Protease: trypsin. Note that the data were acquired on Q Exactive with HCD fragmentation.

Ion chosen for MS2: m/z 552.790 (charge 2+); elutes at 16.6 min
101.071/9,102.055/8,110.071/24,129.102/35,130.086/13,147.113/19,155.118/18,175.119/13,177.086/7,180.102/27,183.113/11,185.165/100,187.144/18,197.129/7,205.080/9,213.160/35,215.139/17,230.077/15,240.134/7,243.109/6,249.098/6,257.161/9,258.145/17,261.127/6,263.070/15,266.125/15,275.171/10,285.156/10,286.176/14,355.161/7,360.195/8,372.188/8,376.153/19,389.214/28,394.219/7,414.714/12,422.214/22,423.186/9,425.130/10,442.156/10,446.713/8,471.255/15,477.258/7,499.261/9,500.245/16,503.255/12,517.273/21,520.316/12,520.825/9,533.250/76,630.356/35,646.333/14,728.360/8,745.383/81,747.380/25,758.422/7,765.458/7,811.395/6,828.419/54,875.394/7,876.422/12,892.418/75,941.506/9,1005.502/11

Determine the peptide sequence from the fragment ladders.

Neutral mass 1103.565 Da (precursor m/z 552.790, 2+).

y series, C-terminal end first, starting from the mass of water plus a proton (19.018):
y1 147.113: +128.095 = K
y2 275.171: +128.058 = Q
y3 389.214: +114.043 = N
y4 517.273: +128.059 = Q
y5 630.356: +113.083 = L/I
y6 745.383: +115.027 = D
y7 892.418: +147.035 = M(+15.99)
y8 1005.502: +113.084 = L/I
Step from the last y ion to MH+: 99.07 = V

b series, read from the N-terminus, beginning at a proton (1.007):
b2 213.160: +212.153 = a gap, perhaps L/I + V
b3 360.195: +147.035 = M(+15.99)

The peptide assignment is VLM(ox)DLQNQK, for which the calculated mass is 1103.564 Da. The mass differences alone cannot distinguish L from I.

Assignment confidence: 99%
Fragment annotation: 147.113 -> y1 +K, 275.171 -> y2 +Q, 389.214 -> y3 +N, 517.273 -> y4 +Q, 630.356 -> y5 +L, 745.383 -> y6 +D, 892.418 -> y7 +M(ox), 446.713 -> y7^2, 1005.502 -> y8 +L, 503.255 -> y8^2, 213.160 -> b2 +VL, 360.195 -> b3 +M(ox), 129.102 -> y1-18, 130.086 -> y1-17, 257.161 -> y2-18, 258.145 -> y2-17, 372.188 -> y3-17, 499.261 -> y4-18, 500.245 -> y4-17, 728.360 -> y6-17, 828.419 -> y7-64, 875.394 -> y7-17, 414.714 -> y7-64^2, 941.506 -> y8-64, 471.255 -> y8-64^2, 185.165 -> a2, 243.109 -> int QN, 261.127 -> int LM(ox), 263.070 -> int M(ox)D, 376.153 -> int LM(ox)D, 101.071 -> imm Q
Apparently also in the isolation window: DNETIPC(cam)TR (2+, m/z 553.25): 175.119 -> y1, 230.077 -> b2, 533.250 -> y4, 646.333 -> y5, 747.380 -> y6, 876.422 -> y7